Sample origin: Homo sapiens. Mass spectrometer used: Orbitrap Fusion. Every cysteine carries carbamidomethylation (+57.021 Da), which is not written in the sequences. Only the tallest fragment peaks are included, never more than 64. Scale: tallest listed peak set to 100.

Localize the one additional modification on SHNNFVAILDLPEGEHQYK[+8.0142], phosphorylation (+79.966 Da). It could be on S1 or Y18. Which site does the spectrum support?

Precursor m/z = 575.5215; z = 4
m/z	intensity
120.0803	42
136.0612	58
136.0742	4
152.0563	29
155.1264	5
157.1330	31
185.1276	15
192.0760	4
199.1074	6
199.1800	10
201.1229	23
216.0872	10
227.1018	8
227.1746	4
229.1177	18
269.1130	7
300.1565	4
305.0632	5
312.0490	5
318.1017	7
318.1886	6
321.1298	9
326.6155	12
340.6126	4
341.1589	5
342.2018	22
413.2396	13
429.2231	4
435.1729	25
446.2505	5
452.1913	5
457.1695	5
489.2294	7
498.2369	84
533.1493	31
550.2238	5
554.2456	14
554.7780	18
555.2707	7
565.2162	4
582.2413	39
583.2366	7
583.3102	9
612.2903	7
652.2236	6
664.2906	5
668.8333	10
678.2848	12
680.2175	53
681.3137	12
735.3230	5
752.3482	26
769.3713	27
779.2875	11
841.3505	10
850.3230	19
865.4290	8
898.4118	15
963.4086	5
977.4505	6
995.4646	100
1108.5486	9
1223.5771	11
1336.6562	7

y8^2+ at 498.2369, b5 at 680.2175 and y8 at 995.4646 will fit S1 but will not fit Y18. Answer: S1 (S[+79.9663]HNNFVAILDLPEGEHQYK[+8.0142]).

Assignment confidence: near certain, 99%
Peak assignments: 120.08 imm F | 136.07 imm Y | 155.13 y1 | 157.13 int. AI-CO | 185.13 int. AI | 199.11 int. PE-CO | 199.18 int. IL-CO | 201.12 int. LD-CO | 227.10 int. PE | 227.17 int. IL | 229.12 int. LD | 305.06 b2 | 318.19 y2 | 321.13 b3-H3PO4 | 340.61 b5^2+ | 341.16 b6-H3PO4^2+ | 342.20 int. ILD | 413.24 int. AILD | 429.22 y3-NH3 | 435.17 b4-H3PO4 | 446.25 y3 | 452.19 int. GEHQ | 489.23 y8-H2O^2+ | 498.24 y8^2+ | 533.15 b4 | 550.22 int. PEGEH | 554.78 y9^2+ | 555.27 y9^2+ M+1 | 582.24 b5-H3PO4 | 583.24 b5-H3PO4 M+1 | 583.31 y4 | 612.29 y10^2+ | 652.22 a5 | 668.83 y11^2+ | 678.28 int. PEGEHQ | 680.22 b5 | 681.31 b6-H3PO4 | 752.35 b7-H3PO4 | 769.37 y6 | 779.29 b6 | 850.32 b7 | 865.43 b8-H3PO4 | 898.41 y7 | 963.41 b8 | 977.45 y8-H2O | 995.46 y8 | 1108.55 y9 | 1223.58 y10 | 1336.66 y11